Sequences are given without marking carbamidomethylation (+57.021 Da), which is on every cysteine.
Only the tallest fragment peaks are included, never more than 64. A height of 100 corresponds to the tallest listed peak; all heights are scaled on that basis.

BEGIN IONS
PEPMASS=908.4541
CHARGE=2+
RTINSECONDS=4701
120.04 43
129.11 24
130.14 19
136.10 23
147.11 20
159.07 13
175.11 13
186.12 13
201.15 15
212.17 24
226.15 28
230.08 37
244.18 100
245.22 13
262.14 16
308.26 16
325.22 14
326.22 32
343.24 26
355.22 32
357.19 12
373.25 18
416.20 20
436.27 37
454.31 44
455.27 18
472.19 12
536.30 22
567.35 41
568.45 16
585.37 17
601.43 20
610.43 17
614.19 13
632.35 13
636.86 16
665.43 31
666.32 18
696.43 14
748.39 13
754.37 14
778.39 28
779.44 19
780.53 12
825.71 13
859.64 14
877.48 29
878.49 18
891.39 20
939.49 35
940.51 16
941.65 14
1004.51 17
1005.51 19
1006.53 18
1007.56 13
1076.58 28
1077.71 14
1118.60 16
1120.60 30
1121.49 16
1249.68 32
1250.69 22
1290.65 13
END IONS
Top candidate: [-17.0265]-QLTQLENEVIEYEPK
ID confidence: very high, 99%
Modifications: cyclisation to pyroglutamate on the N-terminus; Molecular formula: C81H126N18O29; Monoisotopic mass: 1814.8938 Da; Intensity explained: 55%; Bond coverage: 12 of 14; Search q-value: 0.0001; From protein: Uncharacterized protein (A0A913XZA3); Residues: 454-468; Measured neutral mass: 1814.894 Da; Stretches of unproven order: Q1-T3
What each peak is: 129.11 is y1-H2O | 136.10 is imm. Y | 147.11 is y1 | 226.15 is y2-H2O | 244.18 is y2 | 308.26 is b3-H2O | 326.22 is b3 | 355.22 is y3-H2O | 373.25 is y3 | 436.27 is b4-H2O | 454.31 is b4 | 455.27 is b4 isotope | 536.30 is y4 | 567.35 is b5 | 568.45 is b5 isotope | 665.43 is y5 | 696.43 is b6 | 778.39 is y6 | 877.48 is y7 | 878.49 is y7 isotope | 939.49 is b8 | 940.51 is b8 isotope | 1006.53 is y8 | 1007.56 is y8 isotope | 1120.60 is y9 | 1121.49 is y9 isotope | 1249.68 is y10 | 1250.69 is y10 isotope

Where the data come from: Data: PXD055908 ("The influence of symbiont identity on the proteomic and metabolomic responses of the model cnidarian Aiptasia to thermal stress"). The sample material stems from Exaiptasia diaphana. The sample: material: host tissue fraction (symbionts removed). Protease: trypsin. Fragmentation: HCD; instrument: Orbitrap Fusion Lumos. Fragment masses are of low resolution, good to about 0.5 m/z.